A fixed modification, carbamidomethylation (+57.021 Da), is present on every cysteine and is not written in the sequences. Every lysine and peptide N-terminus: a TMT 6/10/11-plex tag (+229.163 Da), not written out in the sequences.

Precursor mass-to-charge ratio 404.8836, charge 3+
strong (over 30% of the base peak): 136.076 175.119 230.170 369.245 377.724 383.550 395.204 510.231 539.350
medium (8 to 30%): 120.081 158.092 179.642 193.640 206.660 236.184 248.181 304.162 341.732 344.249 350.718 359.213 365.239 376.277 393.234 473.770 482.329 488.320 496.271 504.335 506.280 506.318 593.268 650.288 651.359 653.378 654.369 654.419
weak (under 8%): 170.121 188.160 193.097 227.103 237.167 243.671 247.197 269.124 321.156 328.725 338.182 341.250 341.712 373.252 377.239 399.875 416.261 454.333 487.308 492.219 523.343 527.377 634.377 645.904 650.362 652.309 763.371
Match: RLGM[+15.9949]DGYR
Reliability: 99%
PTMs: oxidation on M4 | Chemical formula: C48[13C]4H86N15[15N]O15S | Precursor mass error: +0.5 ppm | Explained intensity: 46% | Backbone bonds with an ion: 5 of 7 | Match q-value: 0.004 | Taxon: Homo sapiens | Measured neutral mass: 1211.629 Da | Order not shown by the fragments: L2-M4
Ion assignments:
  136.076 imm. Y
  158.092 y1-NH3
  175.119 y1
  193.640 b1^2+
  230.170 whole tag
  321.156 y2-NH3
  338.182 y2
  383.550 precursor-CH4SO^3+
  395.204 y3
  482.329 b2-NH3
  492.219 y4-H2O
  510.231 y4
  539.350 b3-NH3
  593.268 y5-CH4SO
  650.288 y6-CH4SO
  763.371 y7-CH4SO

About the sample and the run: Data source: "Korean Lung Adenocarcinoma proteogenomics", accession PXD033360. The origin of the sample is Homo sapiens. The sample: material: lung tissue; clinical group: never-smoker lung adenocarcinoma without EGFR or ALK alteration; extract: tryptic peptides, high-pH reversed-phase fraction, global proteome; fraction: 21. Proteolytic enzyme: trypsin. Instrument: Q Exactive; fragmentation: HCD.